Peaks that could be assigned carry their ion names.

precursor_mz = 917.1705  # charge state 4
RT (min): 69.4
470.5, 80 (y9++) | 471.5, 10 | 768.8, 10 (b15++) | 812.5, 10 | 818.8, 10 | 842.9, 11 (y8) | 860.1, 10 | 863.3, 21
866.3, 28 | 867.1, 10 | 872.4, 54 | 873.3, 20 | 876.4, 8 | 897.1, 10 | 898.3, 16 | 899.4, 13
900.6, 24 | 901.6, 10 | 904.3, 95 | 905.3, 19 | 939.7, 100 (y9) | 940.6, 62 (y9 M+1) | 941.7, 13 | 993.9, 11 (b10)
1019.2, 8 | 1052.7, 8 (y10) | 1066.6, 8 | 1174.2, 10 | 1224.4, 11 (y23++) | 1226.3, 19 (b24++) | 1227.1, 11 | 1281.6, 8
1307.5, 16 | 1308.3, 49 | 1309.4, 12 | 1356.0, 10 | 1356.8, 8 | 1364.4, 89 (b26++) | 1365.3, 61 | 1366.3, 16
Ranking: {"GHDLSPLASDILTNTSGSMDEGDDYLPPTTPAVEK with a sodium ion in place of a proton (+21.982 Da) (unlocalised)": 0.40}

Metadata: Source organism: Mus musculus. Sample conditions: run type: fraction series; material: brain; extract: whole proteome, in-gel tryptic digest; fraction: 2. Cleavage enzyme: trypsin. Precursors were fragmented using CID; instrument: LTQ Orbitrap. MS2 resolution: low (0.5 m/z tolerance).